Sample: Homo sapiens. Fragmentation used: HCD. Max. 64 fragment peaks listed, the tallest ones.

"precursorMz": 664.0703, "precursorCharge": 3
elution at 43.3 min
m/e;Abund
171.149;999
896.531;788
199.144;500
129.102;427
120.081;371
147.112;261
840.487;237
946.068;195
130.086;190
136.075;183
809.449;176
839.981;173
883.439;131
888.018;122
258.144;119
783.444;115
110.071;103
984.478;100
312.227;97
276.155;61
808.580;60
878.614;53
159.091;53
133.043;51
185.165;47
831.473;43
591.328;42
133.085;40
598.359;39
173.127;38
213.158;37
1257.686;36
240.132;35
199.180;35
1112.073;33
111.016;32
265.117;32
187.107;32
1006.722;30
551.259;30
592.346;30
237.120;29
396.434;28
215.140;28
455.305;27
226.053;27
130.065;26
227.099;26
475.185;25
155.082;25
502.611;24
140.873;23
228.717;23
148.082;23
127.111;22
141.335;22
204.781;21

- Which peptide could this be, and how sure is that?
  VVLLLRLAKTYETTLEK
Confidence: firm

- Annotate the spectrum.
  y1-18 (129.102), y1-17 (130.086), imm(Y) (136.075), y1 (147.112), a2 (171.149), int. VL-28 (185.165), b2 (199.144), int. VL (213.158), int. TL (215.140), y2-18 (258.144), int. TY (265.117), y2 (276.155), b3 (312.227), y5 (591.328), y13^2 (783.444), y14-17^2 (831.473), y14^2 (839.981), y14^2 13C (840.487), b8 (878.614), y7 (883.439), y15-17^2 (888.018), y15^2 (896.531), y16^2 (946.068), y8 (984.478), b9 (1006.722)

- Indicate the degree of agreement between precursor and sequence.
  Using the theoretical m/z of 664.0697, one obtains an error of +0.8 ppm.

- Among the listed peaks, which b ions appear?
  b2, b3, b8 and b9.